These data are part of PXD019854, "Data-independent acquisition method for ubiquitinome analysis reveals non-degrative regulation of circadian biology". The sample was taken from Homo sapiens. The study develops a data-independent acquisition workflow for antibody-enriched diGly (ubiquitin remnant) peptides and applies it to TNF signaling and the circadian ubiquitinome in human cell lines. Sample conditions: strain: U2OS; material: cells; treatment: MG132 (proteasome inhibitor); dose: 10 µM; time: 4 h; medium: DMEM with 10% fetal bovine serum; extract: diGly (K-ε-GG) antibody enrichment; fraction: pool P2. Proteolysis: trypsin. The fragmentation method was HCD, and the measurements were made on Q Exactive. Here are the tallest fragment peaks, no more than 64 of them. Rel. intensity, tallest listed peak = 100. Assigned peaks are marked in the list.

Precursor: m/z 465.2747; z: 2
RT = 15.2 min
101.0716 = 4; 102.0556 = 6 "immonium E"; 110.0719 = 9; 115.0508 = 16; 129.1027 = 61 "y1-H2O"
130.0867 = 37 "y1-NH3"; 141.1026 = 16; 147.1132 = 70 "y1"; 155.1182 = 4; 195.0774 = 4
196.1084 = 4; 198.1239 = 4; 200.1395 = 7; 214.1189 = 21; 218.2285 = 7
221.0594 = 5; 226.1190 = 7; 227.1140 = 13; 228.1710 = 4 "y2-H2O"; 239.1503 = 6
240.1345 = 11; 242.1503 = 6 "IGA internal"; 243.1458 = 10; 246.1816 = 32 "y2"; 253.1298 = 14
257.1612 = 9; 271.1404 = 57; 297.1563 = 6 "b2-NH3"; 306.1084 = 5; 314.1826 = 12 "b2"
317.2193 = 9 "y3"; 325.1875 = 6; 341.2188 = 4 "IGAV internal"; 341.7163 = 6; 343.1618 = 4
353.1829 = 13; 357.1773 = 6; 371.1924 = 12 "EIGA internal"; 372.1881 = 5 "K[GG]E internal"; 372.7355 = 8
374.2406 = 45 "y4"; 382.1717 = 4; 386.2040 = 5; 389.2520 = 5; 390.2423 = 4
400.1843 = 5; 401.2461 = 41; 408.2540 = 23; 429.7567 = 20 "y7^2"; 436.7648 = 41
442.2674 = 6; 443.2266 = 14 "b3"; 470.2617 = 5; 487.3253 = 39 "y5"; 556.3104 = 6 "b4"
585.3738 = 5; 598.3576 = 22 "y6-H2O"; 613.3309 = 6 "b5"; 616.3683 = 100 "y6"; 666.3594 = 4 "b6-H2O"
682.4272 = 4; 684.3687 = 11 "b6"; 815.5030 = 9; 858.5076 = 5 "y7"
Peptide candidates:
- AK[GG]EIGAVK | 0.99
Elemental formula: C40H72N12O13; Calculated monoisotopic mass: 928.5342 Da; Intensity explained: 55%; Bond coverage: 7 of 7; Protein match: Ras-related C3 botulinum toxin substrate 1 (RAC1, P63000); Residues: 146-153; Order taken from the database: none